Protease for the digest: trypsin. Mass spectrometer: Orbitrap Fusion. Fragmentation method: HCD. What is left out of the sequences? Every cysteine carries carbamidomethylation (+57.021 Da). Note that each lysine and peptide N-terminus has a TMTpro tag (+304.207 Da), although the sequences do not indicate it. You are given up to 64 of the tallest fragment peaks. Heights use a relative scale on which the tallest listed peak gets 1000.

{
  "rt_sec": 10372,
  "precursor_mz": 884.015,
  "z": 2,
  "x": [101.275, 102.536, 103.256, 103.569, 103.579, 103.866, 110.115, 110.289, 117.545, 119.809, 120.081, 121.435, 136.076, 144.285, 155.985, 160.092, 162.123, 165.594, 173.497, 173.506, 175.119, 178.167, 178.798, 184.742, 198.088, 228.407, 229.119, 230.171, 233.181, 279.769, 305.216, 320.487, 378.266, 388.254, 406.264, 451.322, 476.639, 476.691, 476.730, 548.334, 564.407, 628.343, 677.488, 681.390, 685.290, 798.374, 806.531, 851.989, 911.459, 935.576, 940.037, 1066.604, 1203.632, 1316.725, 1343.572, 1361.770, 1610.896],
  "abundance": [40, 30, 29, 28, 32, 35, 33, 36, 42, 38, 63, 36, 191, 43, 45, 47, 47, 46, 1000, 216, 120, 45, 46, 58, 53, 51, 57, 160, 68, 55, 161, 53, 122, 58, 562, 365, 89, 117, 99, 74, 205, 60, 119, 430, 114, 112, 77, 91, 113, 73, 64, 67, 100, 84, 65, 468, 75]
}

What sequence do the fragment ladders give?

A neutral mass of 1766.015 Da follows from the precursor at m/z 884.015 with charge 2+.

Stepping through the y ions from the C-terminus, beginning from water plus a proton (19.018):
y1 451.322: +432.304 = K(+304.21)
y2 564.407: +113.085 = L/I
y3 677.488: +113.081 = L/I
y4 806.531: +129.043 = E
y5 935.576: +129.045 = E
y6 1066.604: +131.028 = M
y(n) 1361.770: +295.166 = residues not identified by this step
What is left from the last y ion to MH+: 405.25 = T with the terminal +304.21

Series: b; read from: N-terminus; start: a proton (1.007):
b1 406.264: +405.257 = T with the terminal +304.21
b(n) 1203.632: +797.368 = residues not identified by this step
b(n) 1316.725: +113.093 = L/I
Remaining mass between the last b ion and MH+ - H2O: 432.29 = K(+304.21)

These singly charged ions give only part of the sequence: T[295.166]MEELLK. Mass does not tell L from I, so L stands for either.

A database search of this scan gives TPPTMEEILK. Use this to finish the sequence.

295.166 Da is PPT, whose residues add up to 295.153.
The peptide's calculated mass is 1766.015 Da.

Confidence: 99%
Assignments: 451.322 -> y1, 564.407 -> y2, 677.488 -> y3, 806.531 -> y4, 935.576 -> y5, 1066.604 -> y6, 1361.770 -> y9, 681.390 -> y9 2+, 406.264 -> b1, 1203.632 -> b8, 1316.725 -> b9, 378.266 -> a1, 685.290 -> internal PPTMEE, 305.216 -> tag ion